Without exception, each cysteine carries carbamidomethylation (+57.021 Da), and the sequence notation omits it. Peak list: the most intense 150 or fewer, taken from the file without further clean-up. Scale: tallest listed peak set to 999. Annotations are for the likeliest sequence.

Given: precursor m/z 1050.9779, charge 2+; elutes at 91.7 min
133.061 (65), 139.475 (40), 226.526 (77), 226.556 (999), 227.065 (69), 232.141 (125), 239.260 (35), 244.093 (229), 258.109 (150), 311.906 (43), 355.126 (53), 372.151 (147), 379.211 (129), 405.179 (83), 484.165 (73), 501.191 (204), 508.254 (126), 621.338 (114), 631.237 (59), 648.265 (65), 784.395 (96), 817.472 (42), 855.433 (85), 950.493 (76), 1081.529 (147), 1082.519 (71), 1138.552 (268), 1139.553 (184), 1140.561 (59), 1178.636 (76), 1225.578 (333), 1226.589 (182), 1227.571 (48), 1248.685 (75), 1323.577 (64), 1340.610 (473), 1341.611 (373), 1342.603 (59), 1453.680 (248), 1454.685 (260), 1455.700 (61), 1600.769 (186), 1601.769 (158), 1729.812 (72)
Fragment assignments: 232.141 y2, 379.211 y3, 508.254 y4, 621.338 y5, 784.395 y6, 855.433 y7, 1081.529 y9, 1138.552 y10, 1225.578 y11, 1340.610 y12, 1453.680 y13, 1600.769 y14, 1729.812 y15, 244.093 b2, 372.151 b3, 501.191 b4, 648.265 b5, 1323.577 y12-NH3, 227.065 b2-NH3, 355.126 b3-NH3, 484.165 b4-NH3, 631.237 b5-NH3, 258.109 int(QE), 405.179 int(QEF), 1139.553 y10+i, 1140.561 y10+2i, 1226.589 y11+i, 1341.611 y12+i, 1342.603 y12+2i, 1454.685 y13+i, 1455.700 y13+2i, 1601.769 y14+i
Sequence: DQQEFIDSGPEAYLEFGR
Confidence: 0.99
Other contenders: none in contention
Precursor error: -1.1 ppm; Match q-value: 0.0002; Residues whose order the peaks leave open: D1-Q2, P10-E11, G17-R18

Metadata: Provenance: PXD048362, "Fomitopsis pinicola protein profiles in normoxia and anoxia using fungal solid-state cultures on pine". Species: Fomitopsis pinicola. Peptides were produced with trypsin as the protease. MS used: Orbitrap Exploris 480.